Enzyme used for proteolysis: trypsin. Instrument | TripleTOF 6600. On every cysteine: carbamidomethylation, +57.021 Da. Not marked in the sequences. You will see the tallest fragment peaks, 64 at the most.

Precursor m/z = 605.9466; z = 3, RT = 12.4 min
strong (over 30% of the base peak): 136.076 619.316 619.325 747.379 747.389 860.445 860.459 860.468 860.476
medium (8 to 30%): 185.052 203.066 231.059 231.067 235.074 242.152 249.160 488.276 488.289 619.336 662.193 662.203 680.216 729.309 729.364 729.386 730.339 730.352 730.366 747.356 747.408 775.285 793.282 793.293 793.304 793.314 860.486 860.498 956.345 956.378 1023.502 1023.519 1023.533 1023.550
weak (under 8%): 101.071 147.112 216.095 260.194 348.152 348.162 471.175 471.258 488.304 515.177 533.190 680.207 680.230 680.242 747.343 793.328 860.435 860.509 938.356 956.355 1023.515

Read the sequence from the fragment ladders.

Precursor record: m/z 605.9466 | charge 3+ | neutral mass 1814.818 Da.

y ladder, starting at 19.018 for water plus a proton, read from the C-terminus:
y1 147.112: +128.094 = K
y2 260.194: +113.082 = L/I
y4 488.289: +228.095 = a mass that would fit D + L/I, or E + V, or M + P, or N + N
y5 619.325: +131.036 = M
y6 747.379: +128.054 = Q
y7 860.468: +113.089 = L/I
y8 1023.533: +163.065 = Y
Step from the final y ion to the whole peptide (MH+): 792.29 = a gap that this step does not resolve

Reading the b ions from the N-terminus, with a proton (1.007) as the start:
b2 231.059: +230.052 = possibly D + D
b? 533.190: +302.131 = a gap that this step does not resolve
b? 680.216: +147.026 = M(+15.99)
b? 793.304: +113.088 = L/I
b? 956.378: +163.074 = Y

The steps fix <gap 230.052><gap 302.131>M[+15.9949]LYLQM<gap 228.095>LK, where a mass stands for residues that they leave open. Mass does not tell L from I, so L stands for either.

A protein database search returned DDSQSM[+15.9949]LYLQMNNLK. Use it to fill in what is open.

DD accounts for the 230.052 gap (calc. 230.054).
SQS accounts for the 302.131 gap (calc. 302.123).
NN accounts for the 228.095 gap (calc. 228.086).
The peptide's calculated mass is 1814.818 Da.

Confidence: very high, 99%
Peaks accounted for:
imm. Y 136.076
y6 747.379
y5 619.325
y7 860.468
y4 488.289
y6-NH3 730.352
b2 231.059
a2 203.066
y8 1023.533
b7 793.304
b7-H2O 775.285
b6 680.216
b7-CH4SO 729.309
b6-H2O 662.203
internal LQ 242.152
b8 956.378
internal SM[+15.9949] 235.074
y4-NH3 471.258
y1 147.112
y2 260.194
internal SM[+15.9949]L 348.162
b5 533.190
b5-H2O 515.177
imm. Q 101.071
b8-H2O 938.356